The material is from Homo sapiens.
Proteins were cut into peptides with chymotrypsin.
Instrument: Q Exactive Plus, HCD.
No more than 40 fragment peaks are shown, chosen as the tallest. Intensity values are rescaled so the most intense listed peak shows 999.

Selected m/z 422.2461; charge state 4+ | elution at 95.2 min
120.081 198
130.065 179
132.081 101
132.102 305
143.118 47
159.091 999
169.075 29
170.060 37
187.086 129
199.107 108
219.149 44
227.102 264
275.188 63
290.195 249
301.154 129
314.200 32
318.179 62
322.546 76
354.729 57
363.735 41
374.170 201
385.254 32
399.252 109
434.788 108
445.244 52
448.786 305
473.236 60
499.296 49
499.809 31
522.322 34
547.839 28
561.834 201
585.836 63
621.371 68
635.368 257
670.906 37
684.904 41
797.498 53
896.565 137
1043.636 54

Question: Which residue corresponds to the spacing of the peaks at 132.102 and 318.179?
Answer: Observed difference: 186.077. Matching residue: tryptophan (W). Residue mass: 186.079.

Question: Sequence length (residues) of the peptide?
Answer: The peptide has 14 residues.

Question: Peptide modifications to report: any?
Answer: The answer is no.

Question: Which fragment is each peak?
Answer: {"y1": 132.102, "y2": 318.179, "b4": 499.296, "b5^2+": 314.200, "b6^2+": 363.735, "b7": 797.498, "b7^2+": 399.252, "b8": 896.565, "b8^2+": 448.786, "b10^2+": 561.834, "b11^2+": 635.368, "b12^2+": 684.904, "b2-NH3^2+": 120.081, "b6-H2O^2+": 354.729, "int PE-CO": 199.107, "int PE": 227.102, "int PEF": 374.170, "int VPEF": 473.236, "immonium W": 159.091}

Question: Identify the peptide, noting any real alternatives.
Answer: RVKDKVAVPEFVWL (prob. 90%)